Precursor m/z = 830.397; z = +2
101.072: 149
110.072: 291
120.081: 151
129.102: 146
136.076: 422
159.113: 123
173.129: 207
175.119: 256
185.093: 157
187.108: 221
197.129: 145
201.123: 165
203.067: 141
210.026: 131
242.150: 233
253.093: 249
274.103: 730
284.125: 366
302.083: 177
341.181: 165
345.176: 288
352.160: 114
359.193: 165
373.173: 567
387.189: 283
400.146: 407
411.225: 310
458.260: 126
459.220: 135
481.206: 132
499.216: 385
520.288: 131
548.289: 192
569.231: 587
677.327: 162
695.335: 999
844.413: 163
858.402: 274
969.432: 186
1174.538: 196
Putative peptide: VSDAISTQYPVVDHE, probability 99%
Molecular formula: C72H110N18O27 | Share of listed intensity explained: 72% | Source protein: Succinate dehydrogenase [ubiquinone] flavoprotein subunit, mitochondrial (Sdha, Q8K2B3) | Residues: 47-61 | Species: Mus musculus | Observed mass: 1658.779 Da | Termini: one end was not made by the enzyme
Peak identities:
m/z 101.072: imm Q
m/z 110.072: imm H
m/z 136.076: imm Y
m/z 159.113: a2
m/z 173.129: internal IS-CO
m/z 187.108: b2
m/z 197.129: internal PV
m/z 201.123: internal IS
m/z 203.067: internal SD
m/z 253.093: internal DH
m/z 274.103: internal SDA
m/z 284.125: b3-H2O
m/z 345.176: a4
m/z 352.160: internal VDH
m/z 373.173: b4
m/z 387.189: internal SDAI
m/z 400.146: y3
m/z 411.225: internal PVVD
m/z 481.206: y4-H2O
m/z 499.216: y4
m/z 677.327: y6-H2O
m/z 695.335: y6
m/z 858.402: y7
m/z 969.432: y8-NH3
m/z 1174.538: y10

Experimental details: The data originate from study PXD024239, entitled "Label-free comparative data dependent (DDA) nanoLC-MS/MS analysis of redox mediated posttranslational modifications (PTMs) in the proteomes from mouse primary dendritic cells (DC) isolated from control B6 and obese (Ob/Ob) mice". Organism(s): Mus musculus. The peptides come from proteins digested with trypsin. Run on Q Exactive HF.